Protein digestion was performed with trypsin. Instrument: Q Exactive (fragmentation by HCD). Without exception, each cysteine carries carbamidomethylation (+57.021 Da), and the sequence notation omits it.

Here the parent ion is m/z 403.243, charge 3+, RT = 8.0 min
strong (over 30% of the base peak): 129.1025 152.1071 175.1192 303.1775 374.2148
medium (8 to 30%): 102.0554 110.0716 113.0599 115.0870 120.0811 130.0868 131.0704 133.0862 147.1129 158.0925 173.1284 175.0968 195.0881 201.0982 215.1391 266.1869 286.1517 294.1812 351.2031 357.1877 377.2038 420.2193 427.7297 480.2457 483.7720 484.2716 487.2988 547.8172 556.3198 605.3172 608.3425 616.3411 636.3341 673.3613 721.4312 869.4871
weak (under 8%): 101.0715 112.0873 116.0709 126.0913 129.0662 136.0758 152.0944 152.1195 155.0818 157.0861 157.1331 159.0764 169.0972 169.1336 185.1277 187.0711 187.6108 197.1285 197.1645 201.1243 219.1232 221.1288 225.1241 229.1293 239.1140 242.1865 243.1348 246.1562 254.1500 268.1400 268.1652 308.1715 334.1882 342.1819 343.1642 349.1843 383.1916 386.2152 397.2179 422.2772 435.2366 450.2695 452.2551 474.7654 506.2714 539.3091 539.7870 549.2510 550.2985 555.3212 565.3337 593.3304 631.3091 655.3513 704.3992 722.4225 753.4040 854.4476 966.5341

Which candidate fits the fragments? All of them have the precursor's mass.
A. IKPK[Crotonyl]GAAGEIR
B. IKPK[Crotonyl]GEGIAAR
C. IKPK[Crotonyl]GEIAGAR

Result: C, IKPK[Crotonyl]GEIAGAR. Matching b and y ions: 8 for A, 11 for B and 15 for C.

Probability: 90%
Interpreted peaks: {"175.1192": "y1", "246.1562": "y2", "303.1775": "y3", "152.0944": "y3^2", "374.2148": "y4", "187.6108": "y4^2", "487.2988": "y5", "616.3411": "y6", "673.3613": "y7", "869.4871": "y8", "966.5341": "y9", "483.7720": "y9^2", "547.8172": "y10^2", "242.1865": "b2", "721.4312": "b6", "158.0925": "y1-NH3", "229.1293": "y2-NH3", "286.1517": "y3-NH3", "357.1877": "y4-NH3", "655.3513": "y7-H2O", "474.7654": "y9-H2O^2", "539.3091": "y10-NH3^2", "704.3992": "b6-NH3", "351.2031": "int PK[Crotonyl]G", "383.1916": "int K[Crotonyl]GE", "422.2772": "int KPK[Crotonyl]", "480.2457": "int PK[Crotonyl]GE", "593.3304": "int PK[Crotonyl]GEI", "102.0554": "imm(E)", "112.0873": "imm(R-NH3)", "484.2716": "y9^2 M+1"}